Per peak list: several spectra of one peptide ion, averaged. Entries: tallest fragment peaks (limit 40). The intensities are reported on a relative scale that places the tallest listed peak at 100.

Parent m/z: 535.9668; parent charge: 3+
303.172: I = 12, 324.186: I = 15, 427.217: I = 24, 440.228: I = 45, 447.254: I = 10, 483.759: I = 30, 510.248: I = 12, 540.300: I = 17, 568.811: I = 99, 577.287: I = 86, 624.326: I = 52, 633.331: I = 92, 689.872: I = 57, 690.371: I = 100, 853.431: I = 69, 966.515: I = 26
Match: QVLEGLLYLHHQR (confidence 0.99)
Share of listed intensity explained: 100%
Fragment annotation: y(2) (303.172); b(3)-17 (324.186); y(6)^2+ (427.217); y(3) (440.228); internal GLLY (447.254); y(7)^2+ (483.759); b(5)-17 (510.248); y(8)^2+ (540.300); y(9)^2+ (568.811); y(4) (577.287); y(10)-18^2+ (624.326); y(10)^2+ (633.331); y(11)^2+ (689.872); y(5) (690.371); y(6) (853.431); y(7) (966.515)

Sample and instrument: The origin of the sample is Zea mays. Precursors were fragmented using CID.